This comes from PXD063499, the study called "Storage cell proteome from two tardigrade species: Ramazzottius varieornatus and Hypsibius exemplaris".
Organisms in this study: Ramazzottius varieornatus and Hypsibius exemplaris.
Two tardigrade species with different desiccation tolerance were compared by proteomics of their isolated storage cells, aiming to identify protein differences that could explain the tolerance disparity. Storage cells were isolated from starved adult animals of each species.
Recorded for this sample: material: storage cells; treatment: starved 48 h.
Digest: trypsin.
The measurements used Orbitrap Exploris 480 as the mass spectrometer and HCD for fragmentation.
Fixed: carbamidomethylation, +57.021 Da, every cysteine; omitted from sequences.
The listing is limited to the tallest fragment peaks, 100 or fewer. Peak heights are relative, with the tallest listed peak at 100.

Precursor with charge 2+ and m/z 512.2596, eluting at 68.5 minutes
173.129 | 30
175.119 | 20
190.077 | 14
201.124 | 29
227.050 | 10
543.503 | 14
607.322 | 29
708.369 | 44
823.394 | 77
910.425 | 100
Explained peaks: 173.13: a2, 175.12: y1, 201.12: b2, 607.32: y5, 708.37: y6, 823.39: y7, 910.43: y8
Peptide candidates:
- LSDTGDLFR (prob. 0.99)
Formula: C44H70N12O16
Calculated mass: 1022.5033 Da
Precursor error: +1.3 ppm
Bonds covered: 5 of 8
Order taken from the database: G5-F8